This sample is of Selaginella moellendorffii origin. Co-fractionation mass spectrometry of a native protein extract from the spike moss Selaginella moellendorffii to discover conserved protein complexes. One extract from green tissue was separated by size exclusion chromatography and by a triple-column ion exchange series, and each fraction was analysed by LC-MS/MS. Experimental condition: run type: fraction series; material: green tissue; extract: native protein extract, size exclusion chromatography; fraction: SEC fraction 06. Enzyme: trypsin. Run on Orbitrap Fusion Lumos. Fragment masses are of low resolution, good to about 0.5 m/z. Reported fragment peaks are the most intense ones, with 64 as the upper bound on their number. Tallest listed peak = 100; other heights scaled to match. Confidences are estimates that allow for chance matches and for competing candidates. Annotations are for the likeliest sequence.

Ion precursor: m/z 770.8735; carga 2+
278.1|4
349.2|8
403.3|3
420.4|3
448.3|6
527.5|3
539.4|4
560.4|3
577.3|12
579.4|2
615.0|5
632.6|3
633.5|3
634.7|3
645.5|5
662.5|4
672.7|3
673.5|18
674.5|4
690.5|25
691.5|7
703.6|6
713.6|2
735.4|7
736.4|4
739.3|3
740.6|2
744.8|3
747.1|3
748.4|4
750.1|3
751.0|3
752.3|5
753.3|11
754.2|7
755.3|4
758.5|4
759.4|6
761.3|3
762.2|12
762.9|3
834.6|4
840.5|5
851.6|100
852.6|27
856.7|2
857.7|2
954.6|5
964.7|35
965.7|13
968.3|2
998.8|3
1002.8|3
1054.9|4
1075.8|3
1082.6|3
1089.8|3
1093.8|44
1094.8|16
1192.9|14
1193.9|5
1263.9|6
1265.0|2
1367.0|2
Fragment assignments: 539.4 is y_4 | 851.6 is y_7 +PTN | 964.7 is y_8 +L | 1093.8 is y_9 +E | 1192.9 is y_10 +V | 1263.9 is y_11 +A | 632.6 is y_11²⁺ | 349.2 is b_3 +YNA | 448.3 is b_4 +V | 577.3 is b_5 +E | 690.5 is b_6 +L | 1002.8 is b_9 +PTN | 1089.8 is b_10 +S | 1367.0 is b_12 +YN | 834.6 is y_7-NH3 | 1075.8 is y_9-H2O | 560.4 is b_5-NH3 | 673.5 is b_6-NH3 | 420.4 is a_4 | 662.5 is a_6 | 762.2 is precursor-H2O²⁺ | 674.5 is b_6-NH3+i | 691.5 is b_6+i | 852.6 is y_7+i | 965.7 is y_8+i | 1094.8 is y_9+i | 1193.9 is y_10+i | 1265.0 is y_11+i
Peptide matches:
1) YNAVELPTNSYNR: 0.99
Modifications: none
Elemental formula: C67H101N19O23
Error: +0.4 ppm